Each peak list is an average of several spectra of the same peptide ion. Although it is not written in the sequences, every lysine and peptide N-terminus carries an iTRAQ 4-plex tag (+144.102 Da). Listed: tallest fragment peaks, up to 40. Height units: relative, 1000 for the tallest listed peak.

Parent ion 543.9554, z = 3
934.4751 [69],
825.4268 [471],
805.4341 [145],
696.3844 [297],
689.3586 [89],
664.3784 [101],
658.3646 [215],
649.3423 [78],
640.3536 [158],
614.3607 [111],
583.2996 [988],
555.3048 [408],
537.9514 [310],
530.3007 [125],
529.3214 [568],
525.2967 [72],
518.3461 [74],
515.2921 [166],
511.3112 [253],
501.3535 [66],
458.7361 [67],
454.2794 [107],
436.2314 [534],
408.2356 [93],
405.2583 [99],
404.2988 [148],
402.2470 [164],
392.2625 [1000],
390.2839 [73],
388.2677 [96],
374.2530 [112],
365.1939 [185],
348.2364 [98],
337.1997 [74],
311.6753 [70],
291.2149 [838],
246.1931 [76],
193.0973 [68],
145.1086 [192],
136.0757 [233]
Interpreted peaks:
- y1, 291.2149
- y2, 392.2625
- y3, 529.3214
- y4, 658.3646
- y5, 805.4341
- y6, 934.4751
- b2, 365.1939
- b3, 436.2314
- b4, 583.2996
- b5, 696.3844
- b6, 825.4268
- y2-H2O, 374.2530
- y3-H2O, 511.3112
- y4-H2O, 640.3536
- y6-H2O^2, 458.7361
- a2, 337.1997
- a3, 408.2356
- a4, 555.3048
- p-H2O^3, 537.9514
- immonium Y, 136.0757
- whole tag, 145.1086
Call: GYAFIEFEHTK
Match confidence: 0.99
Mods: only the fixed ones
Share of listed intensity explained: 79%
Bond coverage: 9 of 10

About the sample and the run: Material from Plasmodium falciparum was analysed. Ions fragmented via HCD.